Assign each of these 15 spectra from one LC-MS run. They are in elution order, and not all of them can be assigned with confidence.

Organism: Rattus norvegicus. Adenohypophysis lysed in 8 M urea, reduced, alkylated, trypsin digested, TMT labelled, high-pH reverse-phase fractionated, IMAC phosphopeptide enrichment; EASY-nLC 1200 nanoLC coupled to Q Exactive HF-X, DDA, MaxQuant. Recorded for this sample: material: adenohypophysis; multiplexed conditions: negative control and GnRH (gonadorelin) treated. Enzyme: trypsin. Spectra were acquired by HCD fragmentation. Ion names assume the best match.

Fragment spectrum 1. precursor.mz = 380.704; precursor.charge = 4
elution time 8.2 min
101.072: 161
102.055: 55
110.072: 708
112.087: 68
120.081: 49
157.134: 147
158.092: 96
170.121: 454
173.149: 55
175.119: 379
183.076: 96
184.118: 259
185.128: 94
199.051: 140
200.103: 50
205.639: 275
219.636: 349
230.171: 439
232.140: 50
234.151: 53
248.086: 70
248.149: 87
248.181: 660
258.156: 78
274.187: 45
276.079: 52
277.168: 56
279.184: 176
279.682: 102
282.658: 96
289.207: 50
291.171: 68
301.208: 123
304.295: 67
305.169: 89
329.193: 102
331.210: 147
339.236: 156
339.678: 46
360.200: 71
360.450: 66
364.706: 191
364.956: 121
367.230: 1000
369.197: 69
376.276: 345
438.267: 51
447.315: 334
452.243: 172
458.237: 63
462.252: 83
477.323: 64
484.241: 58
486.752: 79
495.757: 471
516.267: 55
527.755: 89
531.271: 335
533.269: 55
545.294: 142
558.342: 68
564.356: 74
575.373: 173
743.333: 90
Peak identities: {"175.119": "y1", "232.140": "y2", "329.193": "y3", "458.237": "y4", "533.269": "y10++", "367.230": "b1", "184.118": "b1++", "531.271": "b8++", "158.092": "y1-NH3", "339.236": "a1", "102.055": "imm E", "110.072": "imm H", "112.087": "imm R-NH3", "230.171": "tag ion"}
Candidates: {"[TMT6plex]-HSGRHAGEEPGR selected as M+1": 0.55, "other": 0.45}

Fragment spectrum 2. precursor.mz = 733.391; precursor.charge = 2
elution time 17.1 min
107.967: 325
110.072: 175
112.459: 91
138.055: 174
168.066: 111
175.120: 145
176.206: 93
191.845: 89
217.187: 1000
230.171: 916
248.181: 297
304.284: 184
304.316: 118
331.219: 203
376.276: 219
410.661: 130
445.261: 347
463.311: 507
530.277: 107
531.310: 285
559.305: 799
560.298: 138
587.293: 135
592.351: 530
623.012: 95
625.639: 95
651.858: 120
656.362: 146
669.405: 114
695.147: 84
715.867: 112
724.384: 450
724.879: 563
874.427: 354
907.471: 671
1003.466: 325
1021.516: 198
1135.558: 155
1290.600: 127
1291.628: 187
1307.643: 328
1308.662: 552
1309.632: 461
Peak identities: {"376.276": "y1", "463.311": "y2", "592.351": "y3", "907.471": "y5", "1021.516": "y6", "1135.558": "y7", "331.219": "b1", "445.261": "b2", "559.305": "b3", "656.362": "b4", "874.427": "b5", "1003.466": "b6", "531.310": "a3", "724.384": "parent-H2O++", "724.879": "parent-NH3++", "230.171": "tag ion"}
Candidates: {"[TMT6plex]-TNNPW[Dioxidation]ESK[TMT6plex]": 0.90}

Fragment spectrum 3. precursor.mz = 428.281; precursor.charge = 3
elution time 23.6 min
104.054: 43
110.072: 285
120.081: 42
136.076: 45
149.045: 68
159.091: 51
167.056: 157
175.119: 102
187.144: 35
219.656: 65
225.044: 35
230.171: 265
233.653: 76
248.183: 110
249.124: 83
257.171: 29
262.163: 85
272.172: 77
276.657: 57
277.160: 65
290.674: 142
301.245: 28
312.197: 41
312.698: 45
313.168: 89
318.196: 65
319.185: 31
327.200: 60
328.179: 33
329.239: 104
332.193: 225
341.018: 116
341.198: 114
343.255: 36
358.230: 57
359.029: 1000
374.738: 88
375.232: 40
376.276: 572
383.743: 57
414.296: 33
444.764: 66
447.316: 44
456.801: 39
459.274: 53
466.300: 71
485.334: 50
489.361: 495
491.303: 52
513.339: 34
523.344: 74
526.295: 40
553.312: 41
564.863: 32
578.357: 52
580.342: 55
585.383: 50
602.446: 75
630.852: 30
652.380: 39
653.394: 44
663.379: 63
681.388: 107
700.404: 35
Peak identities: {"376.276": "y1", "489.361": "y2", "602.446": "y3", "329.239": "b1", "466.300": "b2", "233.653": "b2++", "262.163": "b3++", "580.342": "b4", "290.674": "b4++", "681.388": "b5", "341.198": "b5++", "663.379": "b5-H2O", "332.193": "b5-H2O++", "301.245": "a1", "653.394": "a5", "110.072": "imm H", "230.171": "tag ion"}
Candidates: {"[TMT6plex]-VHGGTILK[TMT6plex]": 0.99}

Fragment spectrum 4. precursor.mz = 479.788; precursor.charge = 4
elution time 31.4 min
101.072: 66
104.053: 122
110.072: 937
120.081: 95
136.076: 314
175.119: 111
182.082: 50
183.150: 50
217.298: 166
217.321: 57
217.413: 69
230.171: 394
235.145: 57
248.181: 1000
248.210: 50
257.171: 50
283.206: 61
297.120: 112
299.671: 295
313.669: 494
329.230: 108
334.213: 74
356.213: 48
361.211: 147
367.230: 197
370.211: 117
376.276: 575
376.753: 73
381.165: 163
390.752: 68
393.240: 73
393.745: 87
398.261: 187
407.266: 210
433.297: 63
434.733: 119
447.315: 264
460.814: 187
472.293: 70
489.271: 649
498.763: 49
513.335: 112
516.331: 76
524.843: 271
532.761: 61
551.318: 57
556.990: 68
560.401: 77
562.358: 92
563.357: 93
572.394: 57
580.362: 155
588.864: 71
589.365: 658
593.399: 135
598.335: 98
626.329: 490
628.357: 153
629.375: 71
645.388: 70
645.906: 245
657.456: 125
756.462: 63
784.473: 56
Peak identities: {"376.276": "y1", "588.864": "y5++", "367.230": "b1", "626.329": "b3", "313.669": "b3++", "370.211": "b4++", "434.733": "b5++", "598.335": "a3", "101.072": "imm Q", "110.072": "imm H", "230.171": "tag ion", "589.365": "y5++ M+1"}
Candidates: {"[TMT6plex]-HC[Carbamidomethyl]VLEWQK[TMT6plex]K[TMT6plex] selected as M+1": 0.95}

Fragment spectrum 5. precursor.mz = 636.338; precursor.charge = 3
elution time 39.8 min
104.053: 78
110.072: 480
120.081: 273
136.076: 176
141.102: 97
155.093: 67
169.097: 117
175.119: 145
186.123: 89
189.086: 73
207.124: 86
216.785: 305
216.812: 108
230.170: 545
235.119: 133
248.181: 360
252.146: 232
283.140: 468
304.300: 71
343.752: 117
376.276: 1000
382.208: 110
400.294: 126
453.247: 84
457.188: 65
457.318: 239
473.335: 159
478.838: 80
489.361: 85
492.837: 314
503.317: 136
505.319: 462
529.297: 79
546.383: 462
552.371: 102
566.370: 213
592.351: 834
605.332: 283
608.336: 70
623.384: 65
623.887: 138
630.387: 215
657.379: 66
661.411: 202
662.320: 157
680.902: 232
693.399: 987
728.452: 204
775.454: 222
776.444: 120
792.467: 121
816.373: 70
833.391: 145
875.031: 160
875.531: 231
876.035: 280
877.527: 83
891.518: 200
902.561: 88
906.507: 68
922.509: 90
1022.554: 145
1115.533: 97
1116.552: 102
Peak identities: {"376.276": "y1", "505.319": "y2", "592.351": "y3", "693.399": "y4", "792.467": "y5", "906.507": "y6", "833.391": "b8", "1115.533": "b11", "816.373": "b8-NH3", "283.140": "internal-PAN", "382.208": "internal-PANV", "120.081": "imm F", "230.170": "tag ion"}
Candidates: {"LGGNC[Carbamidomethyl]IFAPANVTSEK[TMT6plex]": 0.90}

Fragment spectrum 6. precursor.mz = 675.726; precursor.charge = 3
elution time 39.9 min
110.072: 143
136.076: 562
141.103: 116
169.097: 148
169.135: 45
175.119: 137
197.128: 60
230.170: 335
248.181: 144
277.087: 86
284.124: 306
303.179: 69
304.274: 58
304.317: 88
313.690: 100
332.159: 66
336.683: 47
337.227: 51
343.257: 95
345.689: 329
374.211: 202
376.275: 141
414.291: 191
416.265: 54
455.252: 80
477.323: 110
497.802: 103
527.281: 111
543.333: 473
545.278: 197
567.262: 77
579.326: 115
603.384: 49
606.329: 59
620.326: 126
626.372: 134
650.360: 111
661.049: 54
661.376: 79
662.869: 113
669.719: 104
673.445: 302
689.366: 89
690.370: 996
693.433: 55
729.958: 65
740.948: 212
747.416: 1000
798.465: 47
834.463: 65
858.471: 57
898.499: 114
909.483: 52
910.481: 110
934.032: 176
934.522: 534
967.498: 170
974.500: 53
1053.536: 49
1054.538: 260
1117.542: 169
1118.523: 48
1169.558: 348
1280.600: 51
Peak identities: {"376.275": "y1", "477.323": "y2", "673.445": "y4", "337.227": "y4++", "740.948": "y8++", "798.465": "y9++", "545.278": "b3", "527.281": "b5++", "620.326": "b6++", "669.719": "parent-H2O+++", "230.170": "tag ion"}
Candidates: {"[TMT6plex]-AEDK[TMT6plex]EWIPVTK[TMT6plex] plus a sodium ion in place of a proton (+21.982 Da), site not determined": 0.40, "other": 0.60}

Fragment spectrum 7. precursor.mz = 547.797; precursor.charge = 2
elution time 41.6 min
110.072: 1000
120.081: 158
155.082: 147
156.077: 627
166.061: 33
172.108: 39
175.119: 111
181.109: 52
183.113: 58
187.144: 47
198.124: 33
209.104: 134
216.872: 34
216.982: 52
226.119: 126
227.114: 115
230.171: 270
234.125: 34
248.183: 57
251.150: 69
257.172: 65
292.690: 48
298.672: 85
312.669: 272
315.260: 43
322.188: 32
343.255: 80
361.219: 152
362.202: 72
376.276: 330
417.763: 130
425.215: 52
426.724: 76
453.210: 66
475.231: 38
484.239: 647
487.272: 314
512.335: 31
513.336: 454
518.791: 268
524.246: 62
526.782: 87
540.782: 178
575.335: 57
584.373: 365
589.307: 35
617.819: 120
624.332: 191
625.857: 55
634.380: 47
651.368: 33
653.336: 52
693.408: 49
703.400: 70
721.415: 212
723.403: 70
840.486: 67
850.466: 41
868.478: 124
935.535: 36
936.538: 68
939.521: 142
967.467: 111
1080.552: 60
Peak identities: {"156.077": "y1", "227.114": "y2", "343.255": "b1", "634.380": "b4", "721.415": "b5", "868.478": "b6", "939.521": "b7", "209.104": "y2-H2O", "703.400": "b5-H2O", "850.466": "b6-H2O", "315.260": "a1", "840.486": "a6", "110.072": "imm H", "120.081": "imm F", "230.171": "tag ion"}
Candidates: {"[TMT6plex]-LFGSSFAH": 0.98}

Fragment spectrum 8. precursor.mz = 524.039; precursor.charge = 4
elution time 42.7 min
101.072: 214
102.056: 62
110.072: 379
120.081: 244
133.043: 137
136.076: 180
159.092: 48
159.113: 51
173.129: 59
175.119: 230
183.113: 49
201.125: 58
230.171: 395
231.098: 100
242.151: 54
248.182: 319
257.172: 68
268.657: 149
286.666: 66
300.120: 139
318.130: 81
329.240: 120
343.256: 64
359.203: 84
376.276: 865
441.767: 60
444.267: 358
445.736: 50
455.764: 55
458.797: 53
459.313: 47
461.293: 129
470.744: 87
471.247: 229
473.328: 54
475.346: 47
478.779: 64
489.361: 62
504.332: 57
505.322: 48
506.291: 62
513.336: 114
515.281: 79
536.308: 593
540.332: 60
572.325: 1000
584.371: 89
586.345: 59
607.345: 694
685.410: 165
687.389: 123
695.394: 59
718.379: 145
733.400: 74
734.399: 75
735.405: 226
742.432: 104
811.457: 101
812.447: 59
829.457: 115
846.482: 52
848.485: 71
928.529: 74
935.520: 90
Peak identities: {"376.276": "y1", "536.308": "y2", "268.657": "y2++", "607.345": "y3", "735.405": "y4", "848.485": "y5", "935.520": "y6", "329.240": "b1", "444.267": "b2", "572.325": "b3", "685.410": "b4", "742.432": "b5", "829.457": "b6", "928.529": "b7", "718.379": "y4-NH3", "811.457": "b6-H2O", "173.129": "internal-VT-CO", "183.113": "internal-VT-H2O", "201.125": "internal-VT", "231.098": "internal-TE", "242.151": "internal-QI", "300.120": "internal-TES-H2O", "318.130": "internal-TES", "101.072": "imm Q", "102.056": "imm E", "133.043": "imm C(cam)", "230.171": "tag ion"}
Candidates: {"[TMT6plex]-VN[Deamidated]QIGSVTESLQAC[Carbamidomethyl]K[TMT6plex]": 0.95, "[TMT6plex]-VN[Deamidated]QIGSVTESIQAC[Carbamidomethyl]K[TMT6plex]": 0.05}
Leucine and isoleucine cannot be told apart here.

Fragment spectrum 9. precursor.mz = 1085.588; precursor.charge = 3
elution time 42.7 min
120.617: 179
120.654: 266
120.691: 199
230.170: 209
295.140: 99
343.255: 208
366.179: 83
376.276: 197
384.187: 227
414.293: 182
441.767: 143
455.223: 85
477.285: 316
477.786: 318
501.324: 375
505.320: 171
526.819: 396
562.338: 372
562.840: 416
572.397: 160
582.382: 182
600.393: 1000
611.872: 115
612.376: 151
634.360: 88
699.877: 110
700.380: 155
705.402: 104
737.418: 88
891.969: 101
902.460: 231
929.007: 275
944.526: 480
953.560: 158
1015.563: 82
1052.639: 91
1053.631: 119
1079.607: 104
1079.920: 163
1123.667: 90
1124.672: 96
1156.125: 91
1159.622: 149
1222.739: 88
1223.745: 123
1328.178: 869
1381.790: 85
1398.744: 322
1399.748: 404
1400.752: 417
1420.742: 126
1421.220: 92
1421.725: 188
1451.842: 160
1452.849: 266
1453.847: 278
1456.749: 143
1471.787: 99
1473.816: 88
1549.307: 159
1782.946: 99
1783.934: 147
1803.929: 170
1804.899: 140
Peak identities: no assignments
Candidates: not identified

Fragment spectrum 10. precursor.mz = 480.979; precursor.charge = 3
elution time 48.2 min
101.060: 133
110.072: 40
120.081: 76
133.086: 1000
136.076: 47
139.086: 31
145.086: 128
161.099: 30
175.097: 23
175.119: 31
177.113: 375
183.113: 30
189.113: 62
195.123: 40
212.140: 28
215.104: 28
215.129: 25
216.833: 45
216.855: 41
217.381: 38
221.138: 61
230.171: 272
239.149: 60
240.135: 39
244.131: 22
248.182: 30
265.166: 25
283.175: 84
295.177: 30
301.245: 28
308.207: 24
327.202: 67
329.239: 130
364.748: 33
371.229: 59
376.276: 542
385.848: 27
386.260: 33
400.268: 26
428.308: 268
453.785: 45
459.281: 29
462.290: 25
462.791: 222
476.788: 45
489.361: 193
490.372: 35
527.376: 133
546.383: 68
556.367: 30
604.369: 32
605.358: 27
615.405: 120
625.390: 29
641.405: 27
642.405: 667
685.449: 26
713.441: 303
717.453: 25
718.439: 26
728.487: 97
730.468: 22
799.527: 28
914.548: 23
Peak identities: {"376.276": "y1", "489.361": "y2", "546.383": "y3", "615.405": "y4", "308.207": "y4++", "728.487": "y5", "364.748": "y5++", "799.527": "y6", "400.268": "y6++", "914.548": "y7", "329.239": "b1", "428.308": "b2", "527.376": "b3", "642.405": "b4", "713.441": "b5", "301.245": "a1", "685.449": "a5", "183.113": "internal-LS[Dehydrated]", "215.104": "internal-VD", "240.135": "internal-LS[Dehydrated]G", "230.171": "tag ion"}
Candidates: {"[TMT6plex]-VVVDALS[Dehydrated]GLK[TMT6plex]": 0.90}

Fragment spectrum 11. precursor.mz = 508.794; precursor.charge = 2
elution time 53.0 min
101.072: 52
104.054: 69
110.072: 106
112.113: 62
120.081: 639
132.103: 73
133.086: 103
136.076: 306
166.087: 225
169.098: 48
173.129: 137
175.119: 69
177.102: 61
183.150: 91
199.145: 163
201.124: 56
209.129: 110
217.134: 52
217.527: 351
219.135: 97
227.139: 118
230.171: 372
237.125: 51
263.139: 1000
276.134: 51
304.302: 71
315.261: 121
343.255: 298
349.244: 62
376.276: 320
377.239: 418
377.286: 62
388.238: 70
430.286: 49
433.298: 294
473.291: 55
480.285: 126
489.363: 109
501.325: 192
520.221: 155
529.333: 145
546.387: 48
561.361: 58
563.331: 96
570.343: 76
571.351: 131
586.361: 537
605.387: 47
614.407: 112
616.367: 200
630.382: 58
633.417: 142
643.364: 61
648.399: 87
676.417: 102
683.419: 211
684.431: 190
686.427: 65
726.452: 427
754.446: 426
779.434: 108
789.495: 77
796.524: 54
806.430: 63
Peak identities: {"166.087": "y1", "263.139": "y2", "343.255": "b1", "529.333": "b2", "586.361": "b3", "754.446": "b5", "315.261": "a1", "726.452": "a5", "120.081": "imm F", "230.171": "tag ion"}
Candidates: {"[TMT6plex]-IWGPAPF": 0.98}

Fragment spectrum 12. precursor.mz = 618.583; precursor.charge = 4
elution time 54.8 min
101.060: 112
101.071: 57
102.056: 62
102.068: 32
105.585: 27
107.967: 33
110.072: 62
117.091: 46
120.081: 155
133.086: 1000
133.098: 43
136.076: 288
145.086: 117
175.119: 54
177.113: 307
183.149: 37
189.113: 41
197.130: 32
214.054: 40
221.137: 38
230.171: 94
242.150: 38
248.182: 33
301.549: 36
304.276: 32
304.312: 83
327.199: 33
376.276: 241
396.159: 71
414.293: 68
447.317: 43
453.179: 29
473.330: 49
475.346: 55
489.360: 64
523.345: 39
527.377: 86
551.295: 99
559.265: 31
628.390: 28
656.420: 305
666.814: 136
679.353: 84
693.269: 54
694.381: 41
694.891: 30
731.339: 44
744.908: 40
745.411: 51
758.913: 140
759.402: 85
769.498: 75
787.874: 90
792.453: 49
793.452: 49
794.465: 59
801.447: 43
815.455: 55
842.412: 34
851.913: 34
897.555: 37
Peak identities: {"175.119": "y1", "551.295": "y4", "679.353": "y5", "842.412": "y6", "666.814": "y10++", "731.339": "y11++", "787.874": "y12++", "851.913": "y13++", "414.293": "b2", "527.377": "b3", "656.420": "b4", "769.498": "b5", "897.555": "b6", "101.071": "imm Q", "102.056": "imm E", "120.081": "imm F", "136.076": "imm Y", "230.171": "tag ion"}
Candidates: {"[TMT6plex]-ALLELQLEPEELYQTFQR with a sodium ion in place of a proton (+21.982 Da) (unlocalised)": 0.90}

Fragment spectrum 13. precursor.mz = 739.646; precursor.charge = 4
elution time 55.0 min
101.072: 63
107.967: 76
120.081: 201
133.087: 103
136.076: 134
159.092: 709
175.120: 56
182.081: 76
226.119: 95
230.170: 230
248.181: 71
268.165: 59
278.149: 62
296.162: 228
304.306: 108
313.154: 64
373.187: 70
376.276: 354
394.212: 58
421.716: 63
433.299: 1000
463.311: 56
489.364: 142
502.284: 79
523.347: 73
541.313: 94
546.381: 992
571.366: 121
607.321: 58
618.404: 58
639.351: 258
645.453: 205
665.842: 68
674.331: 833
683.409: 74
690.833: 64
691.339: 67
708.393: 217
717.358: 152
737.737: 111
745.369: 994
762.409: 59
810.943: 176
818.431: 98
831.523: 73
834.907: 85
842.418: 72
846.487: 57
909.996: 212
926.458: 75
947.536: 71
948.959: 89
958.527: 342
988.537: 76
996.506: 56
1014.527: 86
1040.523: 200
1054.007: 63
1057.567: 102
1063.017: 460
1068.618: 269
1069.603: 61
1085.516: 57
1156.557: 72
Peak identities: {"376.276": "y1", "433.299": "y2", "546.381": "y3", "645.453": "y4", "831.523": "y5", "762.409": "y11++", "810.943": "y12++", "909.996": "y14++", "958.527": "y15++", "1057.567": "y17++", "502.284": "b3", "674.331": "b5", "745.369": "b6", "842.418": "b7", "1040.523": "b9", "278.149": "internal-PPT-H2O", "296.162": "internal-PPT", "101.072": "imm Q", "159.092": "imm W", "230.170": "tag ion"}
Candidates: {"[TMT6plex]-SGQGDAPPTPPTPVDLDLDWVLGK[TMT6plex] with a sodium ion in place of a proton (+21.982 Da) (unlocalised)": 0.90}

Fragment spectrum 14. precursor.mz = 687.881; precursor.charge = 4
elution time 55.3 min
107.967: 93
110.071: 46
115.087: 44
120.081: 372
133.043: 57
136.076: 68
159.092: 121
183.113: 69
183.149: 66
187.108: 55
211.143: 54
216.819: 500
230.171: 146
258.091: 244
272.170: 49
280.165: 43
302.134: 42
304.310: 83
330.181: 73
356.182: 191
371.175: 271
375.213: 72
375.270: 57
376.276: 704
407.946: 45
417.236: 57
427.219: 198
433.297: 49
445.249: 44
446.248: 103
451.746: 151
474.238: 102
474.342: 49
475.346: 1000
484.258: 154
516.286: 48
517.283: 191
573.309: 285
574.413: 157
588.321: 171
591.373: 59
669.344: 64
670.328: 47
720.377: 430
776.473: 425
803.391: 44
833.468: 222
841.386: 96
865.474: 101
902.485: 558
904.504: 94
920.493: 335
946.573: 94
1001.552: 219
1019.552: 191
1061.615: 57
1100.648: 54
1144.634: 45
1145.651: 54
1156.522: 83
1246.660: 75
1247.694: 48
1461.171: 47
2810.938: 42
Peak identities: {"376.276": "y1", "475.346": "y2", "574.413": "y3", "776.473": "y5", "946.573": "y7", "1061.615": "y8", "865.474": "y14++", "474.238": "b2", "573.309": "b3", "720.377": "b4", "833.468": "b5", "920.493": "b6", "1019.552": "b7", "902.485": "b6-H2O", "1001.552": "b7-H2O", "446.248": "a2", "187.108": "internal-SV", "258.091": "internal-PC[Carbamidomethyl]", "302.134": "internal-SDV", "371.175": "internal-PC[Carbamidomethyl]I", "484.258": "internal-PC[Carbamidomethyl]IL", "669.344": "internal-PC[Carbamidomethyl]ILGQ", "120.081": "imm F", "133.043": "imm C(cam)", "230.171": "tag ion"}
Candidates: {"[TMT6plex]-EDVFLSVPC[Carbamidomethyl]ILGQN[Deamidated]GISDVVK[TMT6plex]": 0.95}

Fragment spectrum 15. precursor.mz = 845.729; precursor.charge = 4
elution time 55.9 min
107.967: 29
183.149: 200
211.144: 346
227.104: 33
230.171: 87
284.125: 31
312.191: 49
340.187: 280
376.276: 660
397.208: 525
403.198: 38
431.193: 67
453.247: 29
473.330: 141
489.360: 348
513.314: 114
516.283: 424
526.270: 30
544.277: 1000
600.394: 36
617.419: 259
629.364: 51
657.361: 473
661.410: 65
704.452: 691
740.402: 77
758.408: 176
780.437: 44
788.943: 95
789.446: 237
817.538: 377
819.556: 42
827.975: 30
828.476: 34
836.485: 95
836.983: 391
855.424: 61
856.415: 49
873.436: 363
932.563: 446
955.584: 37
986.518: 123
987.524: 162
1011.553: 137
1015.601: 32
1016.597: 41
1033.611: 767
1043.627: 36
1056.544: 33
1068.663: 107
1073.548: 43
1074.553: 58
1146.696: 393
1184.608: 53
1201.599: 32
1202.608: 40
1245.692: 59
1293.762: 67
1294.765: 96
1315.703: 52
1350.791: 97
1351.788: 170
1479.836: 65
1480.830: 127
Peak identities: {"376.276": "y1", "473.330": "y2", "661.410": "y4", "1011.553": "y17++", "1043.627": "b8", "230.171": "tag ion"}
Candidates: {"[TMT6plex]-ILLSQTTGMAIPLQASSLDDISLVSTPK[TMT6plex] with a sodium ion in place of a proton (+21.982 Da); the site is not settled": 0.40, "other": 0.60}